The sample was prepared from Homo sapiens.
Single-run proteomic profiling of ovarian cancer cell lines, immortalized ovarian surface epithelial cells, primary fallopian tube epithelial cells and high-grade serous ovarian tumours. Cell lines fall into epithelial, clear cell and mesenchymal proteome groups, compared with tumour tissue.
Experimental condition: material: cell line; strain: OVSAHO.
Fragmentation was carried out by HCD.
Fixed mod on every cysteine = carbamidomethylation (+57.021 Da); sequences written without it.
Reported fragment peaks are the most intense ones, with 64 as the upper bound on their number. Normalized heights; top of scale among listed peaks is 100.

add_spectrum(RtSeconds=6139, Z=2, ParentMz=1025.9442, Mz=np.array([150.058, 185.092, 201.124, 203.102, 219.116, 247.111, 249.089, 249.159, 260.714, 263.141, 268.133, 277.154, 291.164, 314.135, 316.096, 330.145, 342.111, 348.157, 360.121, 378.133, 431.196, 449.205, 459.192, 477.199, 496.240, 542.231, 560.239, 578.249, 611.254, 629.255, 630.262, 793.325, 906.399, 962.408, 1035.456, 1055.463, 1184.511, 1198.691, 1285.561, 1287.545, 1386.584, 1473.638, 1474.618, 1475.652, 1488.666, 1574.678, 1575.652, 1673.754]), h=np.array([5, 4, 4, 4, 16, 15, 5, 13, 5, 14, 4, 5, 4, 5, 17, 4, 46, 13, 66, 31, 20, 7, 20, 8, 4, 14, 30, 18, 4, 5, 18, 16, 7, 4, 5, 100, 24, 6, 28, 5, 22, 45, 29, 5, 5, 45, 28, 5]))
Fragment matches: 150.058 y1, 263.141 y2, 1055.463 y8, 1184.511 y9, 1285.561 y10, 1386.584 y11, 1473.638 y12, 1574.678 y13, 1673.754 y14, 378.133 b3, 477.199 b4, 578.249 b5, 314.135 b3-CH4SO, 360.121 b3-H2O, 459.192 b4-H2O, 560.239 b5-H2O, 203.102 a2, 449.205 a4, 185.092 int(PS), 201.124 int(VT), 219.116 int(M[Oxidation]V-CO), 247.111 int(M[Oxidation]V), 249.089 int(TM[Oxidation]), 249.159 int(YL-CO), 277.154 int(YL), 348.157 int(TM[Oxidation]V), 630.262 int(PSRCE), 793.325 int(PSRCEY)
ID: ETM[Oxidation]VTSTTEPSRCEYLM, 99%
PTMs: oxidation on M3
Elemental formula: C83H135N21O33S3
Theoretical neutral mass: 2049.8693 Da
Share of listed intensity explained: 73%
Source protein: Glucosidase 2 subunit beta (PRKCSH, P14314)
Measured neutral mass: 2049.874 Da
Residues whose order the peaks leave open: E1-M3, P10-Y15